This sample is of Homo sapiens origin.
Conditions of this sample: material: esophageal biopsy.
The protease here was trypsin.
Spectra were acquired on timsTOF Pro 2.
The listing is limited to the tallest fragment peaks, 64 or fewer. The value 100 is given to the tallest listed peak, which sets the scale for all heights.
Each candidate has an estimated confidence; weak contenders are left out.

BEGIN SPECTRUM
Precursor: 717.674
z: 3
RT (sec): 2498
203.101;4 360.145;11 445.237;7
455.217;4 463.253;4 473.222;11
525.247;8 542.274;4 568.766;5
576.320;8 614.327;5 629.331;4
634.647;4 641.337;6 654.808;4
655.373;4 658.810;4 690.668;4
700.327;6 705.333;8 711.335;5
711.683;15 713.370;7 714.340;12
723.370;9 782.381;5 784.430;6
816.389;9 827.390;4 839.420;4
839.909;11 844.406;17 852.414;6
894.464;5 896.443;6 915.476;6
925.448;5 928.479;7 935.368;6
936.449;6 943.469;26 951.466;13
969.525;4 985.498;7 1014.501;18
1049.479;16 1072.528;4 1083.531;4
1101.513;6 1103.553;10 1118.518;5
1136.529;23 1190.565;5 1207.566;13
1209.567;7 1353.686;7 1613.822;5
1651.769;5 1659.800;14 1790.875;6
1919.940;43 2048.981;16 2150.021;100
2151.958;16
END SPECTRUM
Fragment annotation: 203.101 = a2, 360.145 = b3, 445.237 = y4-H2O, 455.217 = b4-H2O, 463.253 = y4, 473.222 = b4, 542.274 = b10-H2O^2, 711.683 = parent-H2O^3, 723.370 = y6, 827.390 = b7-NH3, 839.909 = y15^2, 844.406 = b7, 852.414 = y7, 896.443 = y16^2, 915.476 = a8, 925.448 = b8-H2O, 936.449 = y8-NH3, 943.469 = b8, 1014.501 = b9, 1083.531 = b10-H2O
Call: TEELNKEVASN(-nh3)TEM(ox)IQTSK (prob. 35%)
Neutral mass: 2150.000 Da